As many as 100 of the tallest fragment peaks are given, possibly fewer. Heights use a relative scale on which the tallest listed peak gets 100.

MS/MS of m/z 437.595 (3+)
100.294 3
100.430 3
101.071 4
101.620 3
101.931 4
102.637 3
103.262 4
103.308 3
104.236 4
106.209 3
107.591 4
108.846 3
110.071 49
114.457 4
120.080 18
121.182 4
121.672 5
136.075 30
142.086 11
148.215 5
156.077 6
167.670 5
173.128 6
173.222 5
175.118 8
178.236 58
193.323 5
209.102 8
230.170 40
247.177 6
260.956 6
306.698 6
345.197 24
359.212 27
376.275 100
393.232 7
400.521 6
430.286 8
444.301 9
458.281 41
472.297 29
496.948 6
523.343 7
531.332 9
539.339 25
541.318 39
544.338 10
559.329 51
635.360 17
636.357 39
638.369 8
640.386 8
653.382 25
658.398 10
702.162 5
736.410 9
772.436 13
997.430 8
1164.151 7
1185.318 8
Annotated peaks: 136.075: Imm-Y; 230.170: whole tag; 345.197: b1+; 376.275: y1+; 430.286: a2+; 458.281: b2+; 531.332: a3+; 539.339: y2+; 541.318: b3-H2O+; 559.329: b3+; 636.357: y3-NH3+; 640.386: b4-H2O+; 653.382: y3+; 658.398: b4+; 772.436: b5+
Top candidate: [+229.1629]-DLTVNYK[+229.1629] - 0.99
Modified residues: a TMT 6/10/11-plex tag on the N-terminus and a TMT 6/10/11-plex tag on K7
Chemical formula: C54[13C]8H101N11[15N]2O17
Calculated monoisotopic mass: 1309.7647 Da
Intensity explained: 52%
Bonds covered: 6 of 6
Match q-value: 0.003
Protein match: FAD/NAD(P)-binding domain-containing protein (CBLIF, A0ABI7X8H4)
Protein positions: 331-337
Organism: Felis catus
Order taken from the database: none

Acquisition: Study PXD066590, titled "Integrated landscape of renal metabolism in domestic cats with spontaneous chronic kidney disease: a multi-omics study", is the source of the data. Material from Felis catus was analysed. The proteins underwent trypsin digestion. Run on Orbitrap Fusion Lumos.